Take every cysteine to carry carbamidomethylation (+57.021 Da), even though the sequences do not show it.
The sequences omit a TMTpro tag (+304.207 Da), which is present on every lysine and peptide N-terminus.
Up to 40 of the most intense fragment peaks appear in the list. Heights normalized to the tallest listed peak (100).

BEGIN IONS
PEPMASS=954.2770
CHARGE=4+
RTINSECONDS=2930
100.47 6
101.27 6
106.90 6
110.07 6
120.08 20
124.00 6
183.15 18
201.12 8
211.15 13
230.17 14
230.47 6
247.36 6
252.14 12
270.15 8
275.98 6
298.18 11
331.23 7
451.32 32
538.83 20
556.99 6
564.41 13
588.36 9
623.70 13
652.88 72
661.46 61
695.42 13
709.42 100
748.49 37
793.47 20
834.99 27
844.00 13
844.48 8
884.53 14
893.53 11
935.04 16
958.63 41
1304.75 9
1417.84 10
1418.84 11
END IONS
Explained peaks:
110.07: immonium H
120.08: immonium F
183.15: int. IP-CO
201.12: int. TV
211.15: int. IP
252.14: int. PAT-H2O
270.15: int. PAT
298.18: int. PLS
331.23: y3²⁺
451.32: y1
538.83: b4²⁺
564.41: y2
588.36: b5²⁺
652.88: b6²⁺
661.46: y3
709.42: b7²⁺
748.49: y4
793.47: b9²⁺
834.99: b10-H2O²⁺
884.53: b11-H2O²⁺
893.53: b11²⁺
935.04: b12-H2O²⁺
958.63: y6
1304.75: b6
1417.84: b7
1418.84: b7+i
Sequence: HKSDVEIPATVTAFSFEDDSAPLSPLK
ID confidence: high
Alternative assignments: none
Calculated monoisotopic mass: 3813.0658 Da
Share of listed intensity explained: 85%
Bonds covered: 11 of 26
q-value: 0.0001
Source protein: Gamma-adducin (Add3, Q9QYB5)
Taxon: Mus musculus
Precursor neutral mass: 3813.079 Da

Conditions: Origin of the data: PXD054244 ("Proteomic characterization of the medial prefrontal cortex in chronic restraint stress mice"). The sample under study is from Mus musculus. Experimental condition: material: medial prefrontal cortex. Protein cleavage by trypsin. Recorded on Orbitrap Fusion Lumos.